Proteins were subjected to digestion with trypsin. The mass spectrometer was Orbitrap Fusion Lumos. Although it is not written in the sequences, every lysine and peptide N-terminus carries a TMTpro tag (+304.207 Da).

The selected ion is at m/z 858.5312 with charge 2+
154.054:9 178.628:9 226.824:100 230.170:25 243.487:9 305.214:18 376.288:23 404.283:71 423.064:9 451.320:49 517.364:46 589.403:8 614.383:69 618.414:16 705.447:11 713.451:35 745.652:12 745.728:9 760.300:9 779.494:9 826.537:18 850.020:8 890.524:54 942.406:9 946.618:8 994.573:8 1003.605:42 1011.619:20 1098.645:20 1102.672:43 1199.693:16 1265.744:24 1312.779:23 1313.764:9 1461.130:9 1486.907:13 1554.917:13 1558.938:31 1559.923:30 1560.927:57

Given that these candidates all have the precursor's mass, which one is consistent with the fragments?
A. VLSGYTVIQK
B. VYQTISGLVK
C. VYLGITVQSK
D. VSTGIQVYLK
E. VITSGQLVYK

Candidate E: VITSGQLVYK. The b and y ion matches total 6 for A, 4 for B, 4 for C, 6 for D and 16 for E.

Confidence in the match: 0.99
Ions assigned:
305.214: whole tag
376.288: a1
404.283: b1
451.320: y1
517.364: b2
614.383: y2
618.414: b3
705.447: b4
713.451: y3
826.537: y4
850.020: p-NH3++
890.524: b6
1003.605: b7
1011.619: y6
1098.645: y7
1102.672: b8
1199.693: y8
1265.744: b9
1312.779: y9